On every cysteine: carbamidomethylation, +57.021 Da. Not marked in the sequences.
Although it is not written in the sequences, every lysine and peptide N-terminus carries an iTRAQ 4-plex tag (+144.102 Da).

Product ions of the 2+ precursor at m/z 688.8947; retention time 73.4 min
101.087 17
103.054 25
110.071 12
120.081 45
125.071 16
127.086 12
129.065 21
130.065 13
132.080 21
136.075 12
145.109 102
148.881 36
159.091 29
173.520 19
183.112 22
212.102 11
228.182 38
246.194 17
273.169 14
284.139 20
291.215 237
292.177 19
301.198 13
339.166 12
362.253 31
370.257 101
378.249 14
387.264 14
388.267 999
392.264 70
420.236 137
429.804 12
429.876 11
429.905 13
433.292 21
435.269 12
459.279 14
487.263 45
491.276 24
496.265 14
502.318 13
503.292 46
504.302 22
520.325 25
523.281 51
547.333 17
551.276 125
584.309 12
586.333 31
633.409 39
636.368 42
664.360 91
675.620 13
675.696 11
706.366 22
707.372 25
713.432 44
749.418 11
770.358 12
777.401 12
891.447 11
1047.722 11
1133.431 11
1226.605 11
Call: FQMIPLDPK (very high, 99%)
Precursor mass error: -2.1 ppm | Share of listed intensity explained: 67% | Backbone bonds with an ion: 7 of 8 | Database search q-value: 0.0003 | Measured neutral mass: 1375.775 Da | Stretches of unproven order: P5-L6
Peaks accounted for: 120.081 [F immonium]; 145.109 [cleaved tag]; 291.215 [y1]; 292.177 [b1]; 370.257 [y2-H2O]; 388.267 [y2]; 420.236 [b2]; 503.292 [y3]; 523.281 [a3]; 551.276 [b3]; 636.368 [a4]; 664.360 [b4]; 713.432 [y5]

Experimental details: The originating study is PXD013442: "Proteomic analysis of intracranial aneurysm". Source organism: Homo sapiens. Sample conditions: material: brain vessel tissue; groups in itraq mix: control and three intracranial aneurysm subgroups (pooled). enzyme=trypsin. These are HCD spectra acquired on LTQ Orbitrap.